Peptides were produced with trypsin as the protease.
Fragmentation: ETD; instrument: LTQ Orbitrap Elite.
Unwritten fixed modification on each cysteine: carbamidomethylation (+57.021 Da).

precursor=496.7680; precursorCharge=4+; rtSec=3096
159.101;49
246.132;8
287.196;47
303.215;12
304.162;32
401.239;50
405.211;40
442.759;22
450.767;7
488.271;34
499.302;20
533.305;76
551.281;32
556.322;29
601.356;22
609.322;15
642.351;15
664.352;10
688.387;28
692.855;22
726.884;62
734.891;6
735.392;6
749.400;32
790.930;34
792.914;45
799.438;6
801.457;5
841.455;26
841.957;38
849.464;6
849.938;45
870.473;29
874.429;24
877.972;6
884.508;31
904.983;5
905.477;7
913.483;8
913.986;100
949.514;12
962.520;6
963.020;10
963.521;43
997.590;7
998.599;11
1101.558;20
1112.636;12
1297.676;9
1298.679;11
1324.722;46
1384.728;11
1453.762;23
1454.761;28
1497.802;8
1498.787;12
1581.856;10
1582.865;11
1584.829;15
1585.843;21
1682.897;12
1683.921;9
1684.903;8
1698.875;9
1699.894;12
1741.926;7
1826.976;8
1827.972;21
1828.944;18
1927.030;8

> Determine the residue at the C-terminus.
Arginine, R.

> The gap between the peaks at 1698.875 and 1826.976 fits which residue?
A difference of 128.101 is observed; it matches lysine (K), residue mass 128.095.

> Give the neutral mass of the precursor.
It comes to 1983.043 Da, via (m/z − 1.00728) × 4.

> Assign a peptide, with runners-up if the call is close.
AASGTKEDPNLVPSISNKR
Estimated confidence: 99%
Competing matches: -

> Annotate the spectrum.
913.986	c18(2+)
533.305	c6
726.884	z13(2+)
401.239	z3
159.101	z1
287.196	z2
1324.722	z12+H
849.938	c17(2+)
792.914	c16(2+)
405.211	c5
841.957	z15(2+) iso1
790.930	z14(2+)
488.271	z4
551.281	c11(2+)
304.162	c4
749.400	c15(2+)
884.508	z8
556.322	z10(2+)
688.387	z6
1454.761	z13+H iso1
841.455	z15(2+)
874.429	c9
1453.762	z13+H
442.759	z8(2+)
692.855	c14(2+)
601.356	z5
1585.843	c16 iso1
499.302	z9(2+)
1101.558	c11
609.322	z17(3+)
1584.829	c16
303.215	y2
1582.865	z14+H iso1
1298.679	c13 iso1
998.599	z9+H
1581.856	z14+H
1698.875	c17
1297.676	c13
1497.802	c15
246.132	c3-H
1826.976	c18
913.483	z17(2+)
997.590	z9
801.457	y7